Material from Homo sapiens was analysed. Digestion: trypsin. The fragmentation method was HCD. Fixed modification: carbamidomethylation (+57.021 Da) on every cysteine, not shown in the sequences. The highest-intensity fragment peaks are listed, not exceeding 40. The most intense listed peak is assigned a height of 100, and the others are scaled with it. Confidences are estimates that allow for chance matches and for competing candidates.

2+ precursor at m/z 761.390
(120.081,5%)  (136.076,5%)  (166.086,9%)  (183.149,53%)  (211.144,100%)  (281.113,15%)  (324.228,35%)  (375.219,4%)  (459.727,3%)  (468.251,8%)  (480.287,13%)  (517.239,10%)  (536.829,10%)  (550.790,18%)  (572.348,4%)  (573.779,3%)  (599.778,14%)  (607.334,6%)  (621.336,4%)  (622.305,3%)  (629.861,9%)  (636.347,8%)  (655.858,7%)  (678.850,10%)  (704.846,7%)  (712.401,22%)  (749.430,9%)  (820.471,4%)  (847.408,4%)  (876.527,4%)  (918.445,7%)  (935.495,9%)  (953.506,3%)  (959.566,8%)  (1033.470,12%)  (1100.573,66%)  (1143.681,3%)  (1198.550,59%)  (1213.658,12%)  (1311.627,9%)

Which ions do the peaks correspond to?
166.086 -> y1 +F, 281.113 -> y2 +D, 1198.550 -> y10, 599.778 -> y10 2+, 1311.627 -> y11 +L, 704.846 -> y12 2+ +P, 211.144 -> b2 +LP, 324.228 -> b3 +L, 876.527 -> b8, 621.336 -> b11 2+ +T(+79.97)LA, 678.850 -> b12 2+ +D, 1100.573 -> y10-H3PO4, 550.790 -> y10-H3PO4 2+, 1213.658 -> y11-H3PO4, 607.334 -> y11-H3PO4 2+, 655.858 -> y12-H3PO4 2+, 959.566 -> b9-H3PO4, 480.287 -> b9-H3PO4 2+, 536.829 -> b10-H3PO4 2+, 1143.681 -> b11-H3PO4, 572.348 -> b11-H3PO4 2+, 629.861 -> b12-H3PO4 2+, 183.149 -> a2, 712.401 -> parent-H3PO4 2+, 120.081 -> imm F

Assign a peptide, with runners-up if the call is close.
LPLPAERVT(+79.97)LADF
Chance of being right: 0.99

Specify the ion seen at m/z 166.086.
The peak at m/z 166.086 comes from y1, that is, the last residue (F), charge 1+.

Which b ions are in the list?
b2, b3, b8, b11 and b12.

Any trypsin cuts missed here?
Missed after R7; count 1.